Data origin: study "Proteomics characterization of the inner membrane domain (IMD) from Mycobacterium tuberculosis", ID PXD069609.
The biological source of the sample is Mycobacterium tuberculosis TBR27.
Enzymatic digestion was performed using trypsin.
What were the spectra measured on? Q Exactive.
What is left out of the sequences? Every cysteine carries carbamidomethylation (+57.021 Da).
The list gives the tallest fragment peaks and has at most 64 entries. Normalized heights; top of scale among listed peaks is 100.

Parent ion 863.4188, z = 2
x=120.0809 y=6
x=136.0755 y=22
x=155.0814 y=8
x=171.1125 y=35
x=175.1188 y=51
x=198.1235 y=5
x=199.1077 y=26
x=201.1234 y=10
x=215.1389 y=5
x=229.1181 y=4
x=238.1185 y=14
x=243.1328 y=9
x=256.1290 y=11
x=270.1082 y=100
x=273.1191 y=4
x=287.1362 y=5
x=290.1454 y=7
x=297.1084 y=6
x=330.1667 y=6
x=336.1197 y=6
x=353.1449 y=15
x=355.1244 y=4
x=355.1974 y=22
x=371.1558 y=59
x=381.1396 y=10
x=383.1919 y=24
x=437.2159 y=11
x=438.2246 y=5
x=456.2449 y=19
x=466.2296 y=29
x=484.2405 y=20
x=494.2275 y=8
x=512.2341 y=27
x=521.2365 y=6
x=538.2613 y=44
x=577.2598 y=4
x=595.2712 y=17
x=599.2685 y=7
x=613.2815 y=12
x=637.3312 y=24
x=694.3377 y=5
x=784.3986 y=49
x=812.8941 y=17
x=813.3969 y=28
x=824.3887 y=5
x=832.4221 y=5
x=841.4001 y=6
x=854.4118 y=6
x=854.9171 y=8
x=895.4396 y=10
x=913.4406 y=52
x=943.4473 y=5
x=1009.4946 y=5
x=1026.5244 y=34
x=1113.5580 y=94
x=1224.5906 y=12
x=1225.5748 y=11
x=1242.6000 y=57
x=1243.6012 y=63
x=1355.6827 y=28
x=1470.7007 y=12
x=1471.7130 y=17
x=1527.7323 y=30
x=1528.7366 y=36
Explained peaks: 175.1188 y1, 290.1454 y2, 437.2159 y3, 538.2613 y4, 637.3312 y5, 784.3986 y6, 913.4406 y7, 1026.5244 y8, 1113.5580 y9, 1242.6000 y10, 1355.6827 y11, 1470.7007 y12, 1527.7323 y13, 812.8941 y14 2+, 199.1077 b2, 256.1290 b3, 371.1558 b4, 484.2405 b5, 613.2815 b6, 813.3969 b8, 273.1191 y2-NH3, 521.2365 y4-NH3, 1009.4946 y8-NH3, 1224.5906 y10-H2O, 1225.5748 y10-NH3, 238.1185 b3-H2O, 353.1449 b4-H2O, 466.2296 b5-H2O, 595.2712 b6-H2O, 171.1125 a2, 456.2449 a5, 854.4118 precursor-H2O 2+, 155.0814 internal PG, 201.1234 internal SL, 215.1389 internal LE-CO, 229.1181 internal DL, 243.1328 internal LE, 270.1082 internal PGD, 330.1667 internal LES, 383.1919 internal PGDL, 512.2341 internal PGDLE, 599.2685 internal PGDLES, 120.0809 Imm-F, 438.2246 y3 isotope, 854.9171 precursor-H2O 2+ isotope, 1243.6012 y10 isotope, 1471.7130 y12 isotope, 1528.7366 y13 isotope
ID: TPGDLESLEFVTFDR
P(correct): 0.99
Molecular formula: C77H116N18O27; Monoisotopic mass: 1724.8257 Da; Precursor error: -1.6 ppm; Cleavages seen: 14 of 14; From protein: Mycolipanoate synthase (msl3, A0A089QRB9); Order taken from the database: none